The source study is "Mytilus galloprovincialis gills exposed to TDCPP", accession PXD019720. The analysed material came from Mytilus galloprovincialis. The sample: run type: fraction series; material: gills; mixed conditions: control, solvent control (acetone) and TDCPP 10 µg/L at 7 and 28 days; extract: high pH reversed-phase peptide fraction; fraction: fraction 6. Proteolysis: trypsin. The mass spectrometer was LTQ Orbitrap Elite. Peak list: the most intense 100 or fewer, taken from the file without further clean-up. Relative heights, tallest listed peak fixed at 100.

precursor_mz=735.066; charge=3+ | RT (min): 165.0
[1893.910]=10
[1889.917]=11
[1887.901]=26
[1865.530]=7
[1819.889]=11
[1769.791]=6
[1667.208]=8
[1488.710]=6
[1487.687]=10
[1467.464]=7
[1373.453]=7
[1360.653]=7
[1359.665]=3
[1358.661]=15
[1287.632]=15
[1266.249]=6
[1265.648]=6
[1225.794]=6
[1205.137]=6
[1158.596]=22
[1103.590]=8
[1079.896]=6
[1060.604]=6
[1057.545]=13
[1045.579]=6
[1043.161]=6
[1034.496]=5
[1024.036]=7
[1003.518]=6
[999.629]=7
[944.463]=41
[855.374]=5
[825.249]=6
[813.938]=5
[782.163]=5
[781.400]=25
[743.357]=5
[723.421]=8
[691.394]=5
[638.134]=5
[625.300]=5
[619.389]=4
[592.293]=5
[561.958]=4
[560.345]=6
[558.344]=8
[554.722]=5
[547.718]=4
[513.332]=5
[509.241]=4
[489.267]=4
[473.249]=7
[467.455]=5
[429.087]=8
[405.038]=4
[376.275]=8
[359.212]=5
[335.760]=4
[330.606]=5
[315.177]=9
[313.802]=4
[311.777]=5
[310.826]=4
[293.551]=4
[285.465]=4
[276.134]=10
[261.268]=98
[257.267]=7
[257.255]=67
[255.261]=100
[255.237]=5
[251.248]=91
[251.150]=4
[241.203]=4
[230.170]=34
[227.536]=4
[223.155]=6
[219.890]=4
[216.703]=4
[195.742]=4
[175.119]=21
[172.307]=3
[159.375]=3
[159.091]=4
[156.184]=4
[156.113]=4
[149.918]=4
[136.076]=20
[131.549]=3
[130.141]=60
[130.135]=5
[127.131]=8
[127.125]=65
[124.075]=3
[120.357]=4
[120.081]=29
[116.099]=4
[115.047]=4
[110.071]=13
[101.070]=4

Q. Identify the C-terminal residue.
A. R, that is, arginine.

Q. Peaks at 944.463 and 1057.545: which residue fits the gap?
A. Gap 113.082: leucine or isoleucine (L/I), residue mass 113.084.

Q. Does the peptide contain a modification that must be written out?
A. Yes, the peptide carries a TMT 6/10/11-plex tag on the N-terminus and a TMT 6/10/11-plex tag on K2.

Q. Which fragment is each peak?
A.
  175.119 y1 +R
  781.400 y6
  944.463 y7 +Y
  1057.545 y8 +L
  1158.596 y9 +T
  1287.632 y10 +E
  1358.661 y11 +A
  359.212 b1 +(tmt)-E
  1045.579 b5
  101.070 Q immonium
  120.081 F immonium
  136.076 Y immonium
  230.170 tag ion
  127.125 reporter ion
  127.131 reporter ion
  130.135 reporter ion
  130.141 reporter ion
  1359.665 y11 isotope

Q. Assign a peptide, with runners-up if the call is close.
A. (tmt)-EK(tmt)EAETLYSMFQIR (secure, 99%)

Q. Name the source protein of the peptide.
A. HD domain-containing protein (MGAL_10B050813, A0A8B6E047), residues 185 to 198.

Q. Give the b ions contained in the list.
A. b1 and b5.